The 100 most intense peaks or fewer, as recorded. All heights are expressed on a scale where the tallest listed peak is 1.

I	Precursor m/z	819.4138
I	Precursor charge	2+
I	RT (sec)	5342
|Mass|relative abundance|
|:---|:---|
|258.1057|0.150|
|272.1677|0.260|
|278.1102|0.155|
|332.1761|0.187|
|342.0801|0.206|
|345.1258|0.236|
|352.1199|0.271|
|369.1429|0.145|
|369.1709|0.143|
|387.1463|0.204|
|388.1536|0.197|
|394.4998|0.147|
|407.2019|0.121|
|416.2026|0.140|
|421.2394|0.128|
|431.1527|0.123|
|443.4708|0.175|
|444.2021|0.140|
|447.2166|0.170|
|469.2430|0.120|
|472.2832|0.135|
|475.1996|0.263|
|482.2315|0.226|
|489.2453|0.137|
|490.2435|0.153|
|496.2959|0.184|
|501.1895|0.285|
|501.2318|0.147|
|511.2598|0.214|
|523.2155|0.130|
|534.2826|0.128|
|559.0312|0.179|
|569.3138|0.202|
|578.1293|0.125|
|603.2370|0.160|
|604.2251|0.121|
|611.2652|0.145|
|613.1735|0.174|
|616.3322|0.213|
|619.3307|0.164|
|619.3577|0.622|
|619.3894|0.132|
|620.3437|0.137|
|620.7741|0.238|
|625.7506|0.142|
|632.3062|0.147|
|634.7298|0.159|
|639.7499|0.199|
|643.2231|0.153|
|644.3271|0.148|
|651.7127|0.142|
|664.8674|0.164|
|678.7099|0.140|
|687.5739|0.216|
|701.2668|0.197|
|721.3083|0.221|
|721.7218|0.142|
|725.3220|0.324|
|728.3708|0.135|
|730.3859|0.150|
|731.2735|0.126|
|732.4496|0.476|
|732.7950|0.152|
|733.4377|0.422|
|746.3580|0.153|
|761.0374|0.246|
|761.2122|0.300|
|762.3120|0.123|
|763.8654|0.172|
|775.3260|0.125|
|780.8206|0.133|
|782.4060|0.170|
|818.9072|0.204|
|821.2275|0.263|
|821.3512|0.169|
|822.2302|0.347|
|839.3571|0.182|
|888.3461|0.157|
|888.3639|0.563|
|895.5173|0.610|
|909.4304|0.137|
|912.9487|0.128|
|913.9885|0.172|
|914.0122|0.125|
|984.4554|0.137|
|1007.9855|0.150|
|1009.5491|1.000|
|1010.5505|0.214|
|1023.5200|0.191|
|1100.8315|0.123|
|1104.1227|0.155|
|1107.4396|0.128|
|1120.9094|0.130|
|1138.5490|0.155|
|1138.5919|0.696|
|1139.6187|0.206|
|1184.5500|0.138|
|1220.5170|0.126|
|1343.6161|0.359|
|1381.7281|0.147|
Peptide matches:
* EQELENYIFSLPR	confident
Chemical formula: C74H112N18O24 | Monoisotopic mass: 1636.8097 Da | Precursor error: +2.1 ppm | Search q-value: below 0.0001 | Source protein: Probable catechol O-methyltransferase 2 (SPBPB21E7.04c, Q8NKC1) | Protein positions: 36-48 | Taxon: Schizosaccharomyces pombe | Residues the ladder does not order: E1-Q2, S10-L11, P12-R13
What each peak is: y2 at 272.1677; y4 at 472.2832; y5 at 619.3577; y6 at 732.4496; y7 at 895.5173; y8 at 1009.5491; y9 at 1138.5919; b2 at 258.1057; b3 at 387.1463; b3-H2O at 369.1429; b4-H2O at 482.2315; b5-H2O at 611.2652; b6-H2O at 725.3220; b7-H2O at 888.3639; internal-YIFS at 511.2598; y8 isotope at 1010.5505

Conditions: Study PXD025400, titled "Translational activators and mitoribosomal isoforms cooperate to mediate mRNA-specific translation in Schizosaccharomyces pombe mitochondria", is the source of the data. The sample was sourced from Schizosaccharomyces pombe 927. The study identifies translational activators (Cbp7, Cbp8) and partners controlling Cytb and Cox1 synthesis in fission yeast mitochondria. cMyc-tagged Cbp7, Mrh5 and Ppr4 were immunoprecipitated from mitochondrial extracts, with an untagged wild type as control, and co-purifying proteins were identified by LC-MS/MS. Sample conditions: material: mitochondria; extract: anti-cMyc immunoprecipitate. The protease here was trypsin. For these measurements the instrument was timsTOF Pro.